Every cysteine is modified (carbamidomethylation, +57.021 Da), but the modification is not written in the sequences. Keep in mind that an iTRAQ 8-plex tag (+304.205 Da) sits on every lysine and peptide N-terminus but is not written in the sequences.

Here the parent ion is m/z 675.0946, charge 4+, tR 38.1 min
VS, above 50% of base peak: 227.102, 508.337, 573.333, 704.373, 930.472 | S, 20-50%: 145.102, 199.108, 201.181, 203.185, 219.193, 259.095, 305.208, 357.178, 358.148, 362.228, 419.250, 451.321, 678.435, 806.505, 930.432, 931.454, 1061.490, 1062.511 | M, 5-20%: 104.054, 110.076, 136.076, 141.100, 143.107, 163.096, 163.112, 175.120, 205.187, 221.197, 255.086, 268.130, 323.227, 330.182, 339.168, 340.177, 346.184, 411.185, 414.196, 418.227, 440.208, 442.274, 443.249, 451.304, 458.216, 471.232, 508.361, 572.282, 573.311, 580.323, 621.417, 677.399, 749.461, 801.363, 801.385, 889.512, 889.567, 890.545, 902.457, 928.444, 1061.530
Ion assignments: 104.054 is immonium M; 362.228 is b1; 419.250 is b2; 451.321 is y1; 508.337 is y2; 573.333 is b4; 621.417 is y3; 678.435 is y4; 704.373 is b5; 806.505 is y6; 930.472 is b7; 1061.490 is b8
ID: GGPGMPEMLTPTSAIM[Oxidation]GAGLGK
Confidence in the match: probable, 90%
Competing matches: GGPGMPEM[Oxidation]LTPTSAIMGAGLGK - unlikely, 10%
Modified residues: oxidation on M16
Molecular formula: C102[13C]14H197N29[15N]2O35S3
Share of listed intensity explained: 38%
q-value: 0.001
Protein match: dihydroxy-acid dehydratase (Ahy_A04g021271, A0A445DJW8)
Species: Arachis hypogaea
Observed mass: 2696.349 Da
Order not shown by the fragments: P3-G4, P6-E7, L9-M16, G17-A18

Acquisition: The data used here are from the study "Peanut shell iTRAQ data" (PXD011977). Sample from Arachis hypogaea. Experimental condition: run type: fraction series; material: shell; extract: high-pH reversed-phase peptide fraction; itraq channels: mixed treatment conditions. Protein digestion was performed with trypsin. The instrument in this experiment was TripleTOF 5600.